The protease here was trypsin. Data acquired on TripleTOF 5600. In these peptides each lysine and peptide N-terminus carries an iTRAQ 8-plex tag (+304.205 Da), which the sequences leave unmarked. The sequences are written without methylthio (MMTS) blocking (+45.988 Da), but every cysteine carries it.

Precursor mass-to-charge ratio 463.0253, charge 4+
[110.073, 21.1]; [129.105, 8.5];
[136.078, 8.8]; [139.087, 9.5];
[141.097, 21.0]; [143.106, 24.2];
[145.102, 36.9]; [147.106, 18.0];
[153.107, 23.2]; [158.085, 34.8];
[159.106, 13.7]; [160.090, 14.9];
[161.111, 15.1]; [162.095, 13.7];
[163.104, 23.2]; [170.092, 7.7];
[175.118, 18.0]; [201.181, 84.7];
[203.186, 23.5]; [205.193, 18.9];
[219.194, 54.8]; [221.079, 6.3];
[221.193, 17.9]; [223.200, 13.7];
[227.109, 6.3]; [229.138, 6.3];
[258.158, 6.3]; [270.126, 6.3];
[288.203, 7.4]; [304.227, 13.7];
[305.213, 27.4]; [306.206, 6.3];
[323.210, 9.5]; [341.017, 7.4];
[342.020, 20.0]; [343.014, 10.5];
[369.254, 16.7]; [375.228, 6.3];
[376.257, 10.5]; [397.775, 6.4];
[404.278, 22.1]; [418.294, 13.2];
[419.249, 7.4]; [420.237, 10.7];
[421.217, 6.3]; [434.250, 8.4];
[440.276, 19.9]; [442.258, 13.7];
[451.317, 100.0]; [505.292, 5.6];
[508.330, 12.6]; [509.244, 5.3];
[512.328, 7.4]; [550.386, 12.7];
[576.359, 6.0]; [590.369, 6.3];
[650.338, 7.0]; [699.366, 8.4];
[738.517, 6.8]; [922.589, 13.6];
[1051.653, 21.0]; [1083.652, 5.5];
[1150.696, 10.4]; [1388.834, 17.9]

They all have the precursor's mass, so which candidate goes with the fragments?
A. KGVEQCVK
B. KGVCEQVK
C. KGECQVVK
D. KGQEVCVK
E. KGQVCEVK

Best fit: D

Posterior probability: 99%
Peaks accounted for:
* 451.317 = y1+
* 550.386 = y2+
* 369.254 = b1++
* 397.775 = b2++
* 922.589 = b3+
* 1051.653 = b4+
* 1150.696 = b5+
* 305.213 = cleaved tag